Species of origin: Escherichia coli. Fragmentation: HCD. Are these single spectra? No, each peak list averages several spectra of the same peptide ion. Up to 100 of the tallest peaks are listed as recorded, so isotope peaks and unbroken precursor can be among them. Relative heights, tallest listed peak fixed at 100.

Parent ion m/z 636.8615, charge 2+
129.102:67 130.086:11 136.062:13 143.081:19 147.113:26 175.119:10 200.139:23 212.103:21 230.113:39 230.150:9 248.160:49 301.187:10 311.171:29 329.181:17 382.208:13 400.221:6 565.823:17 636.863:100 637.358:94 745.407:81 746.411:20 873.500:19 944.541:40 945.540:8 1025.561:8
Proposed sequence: AASVAKPTAVETK (prob. 99%)
Calculated mass: 1271.7085 Da
Share of listed intensity explained: 97%
Cleavages seen: 7 of 12
Stretches of unproven order: P7-E11
Fragment annotation:
y1-H2O: 129.102
y1-NH3: 130.086
b2: 143.081
y1: 147.113
internal AK: 200.139
b3-H2O: 212.103
b3: 230.113
y2-H2O: 230.150
y2: 248.160
a4: 301.187
b4-H2O: 311.171
b4: 329.181
b5-H2O: 382.208
b5: 400.221
y11²⁺: 565.823
prec²⁺: 636.863
prec²⁺ M+1: 637.358
y7: 745.407
y7 M+1: 746.411
y8: 873.500
y9: 944.541
y9 M+1: 945.540
b11: 1025.561